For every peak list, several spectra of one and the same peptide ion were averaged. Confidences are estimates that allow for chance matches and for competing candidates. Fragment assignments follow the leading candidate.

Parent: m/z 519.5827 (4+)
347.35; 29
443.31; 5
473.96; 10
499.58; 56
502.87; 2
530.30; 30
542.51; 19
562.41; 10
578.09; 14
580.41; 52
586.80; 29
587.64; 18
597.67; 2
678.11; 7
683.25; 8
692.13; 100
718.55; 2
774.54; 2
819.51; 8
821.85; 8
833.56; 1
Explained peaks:
m/z 580.41: y2
m/z 347.35: y3^2
m/z 530.30: y7^2
m/z 821.85: y12^2
m/z 692.13: b10^2
m/z 562.41: y2-H2O
m/z 683.25: b10-H2O^2
m/z 578.09: b8-H2O^2 or y8-H2O^2
m/z 586.80: y8^2 or b8^2
Candidate: [iTRAQ8plex]-QLPFLLGVPILEK[iTRAQ8plex] - 0.90
Theoretical neutral mass: 2074.3016 Da
Matched intensity: 68%
Backbone bonds with an ion: 4 of 12
Order not shown by the fragments: L2-L6, G7-I10, E12-K13

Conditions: Taxon: Arabidopsis thaliana. Frag. method: CID. MS2 resolution: low (0.5 m/z tolerance).